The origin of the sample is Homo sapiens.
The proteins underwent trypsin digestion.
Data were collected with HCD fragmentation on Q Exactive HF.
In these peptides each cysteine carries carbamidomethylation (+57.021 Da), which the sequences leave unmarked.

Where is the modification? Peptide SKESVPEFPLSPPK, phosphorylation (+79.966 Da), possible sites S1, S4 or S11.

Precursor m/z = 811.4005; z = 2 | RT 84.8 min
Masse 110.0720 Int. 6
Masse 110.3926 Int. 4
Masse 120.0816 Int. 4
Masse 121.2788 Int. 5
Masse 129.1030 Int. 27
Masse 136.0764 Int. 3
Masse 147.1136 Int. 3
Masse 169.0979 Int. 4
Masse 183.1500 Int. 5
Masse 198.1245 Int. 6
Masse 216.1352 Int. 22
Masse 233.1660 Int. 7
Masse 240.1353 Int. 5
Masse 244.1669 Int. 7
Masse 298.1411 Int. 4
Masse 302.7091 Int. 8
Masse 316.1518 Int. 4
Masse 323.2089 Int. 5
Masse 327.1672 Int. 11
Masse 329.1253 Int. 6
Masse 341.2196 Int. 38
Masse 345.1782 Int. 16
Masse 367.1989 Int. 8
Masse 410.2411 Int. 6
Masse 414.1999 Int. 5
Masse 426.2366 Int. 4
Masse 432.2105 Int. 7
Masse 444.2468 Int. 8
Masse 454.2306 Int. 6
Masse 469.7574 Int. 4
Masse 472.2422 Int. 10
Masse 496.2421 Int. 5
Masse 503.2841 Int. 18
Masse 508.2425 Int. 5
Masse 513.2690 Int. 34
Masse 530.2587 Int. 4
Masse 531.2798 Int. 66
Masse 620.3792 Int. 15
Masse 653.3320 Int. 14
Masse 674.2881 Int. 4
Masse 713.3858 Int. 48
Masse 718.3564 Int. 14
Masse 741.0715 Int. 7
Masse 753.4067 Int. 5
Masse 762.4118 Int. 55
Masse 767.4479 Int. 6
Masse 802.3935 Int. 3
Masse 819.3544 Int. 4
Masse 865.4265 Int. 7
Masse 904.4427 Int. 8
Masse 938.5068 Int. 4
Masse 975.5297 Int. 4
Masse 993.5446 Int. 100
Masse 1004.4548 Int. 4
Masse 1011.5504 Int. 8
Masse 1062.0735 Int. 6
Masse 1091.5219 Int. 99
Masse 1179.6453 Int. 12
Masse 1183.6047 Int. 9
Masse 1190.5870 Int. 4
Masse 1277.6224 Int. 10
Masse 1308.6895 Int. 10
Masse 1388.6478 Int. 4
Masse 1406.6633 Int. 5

ion(s): b5+ at 531.2798, y6+ at 718.3564 and y9+ at 1091.5219 | fits: S11 | does not fit: S4. b2+ at 216.1352, b5+ at 531.2798 and y9+ at 1091.5219 can be matched with the modification on S11, but not with it on S1. SKESVPEFPLS(+79.97)PPK, modified at S11.

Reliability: 0.99
Ions assigned: y1+ 147.1136, y2+ 244.1669, y3+ 341.2196, y6+ 718.3564, y7+ 865.4265, y9+ 1091.5219, y10+ 1190.5870, y11+ 1277.6224, y12+ 1406.6633, b2+ 216.1352, b3+ 345.1782, b4+ 432.2105, b5+ 531.2798, b8+ 904.4427, y1-H2O+ 129.1030, y3-H2O+ 323.2089, y4-H3PO4+ 410.2411, y6-H3PO4+ 620.3792, y7-H3PO4+ 767.4479, y9-H3PO4+ 993.5446, y11-H3PO4+ 1179.6453, y12-H3PO4+ 1308.6895, y12-H2O+ 1388.6478, b2-H2O+ 198.1245, b3-H2O+ 327.1672, b4-H2O+ 414.1999, b5-H2O+ 513.2690, b11-H3PO4+ 1183.6047, a5+ 503.2841, precursor-H3PO4++ 762.4118, precursor-H2O++ 802.3935, internal-ESV-H2O 298.1411, internal-ESV 316.1518, internal-KESV 444.2468, F immonium 120.0816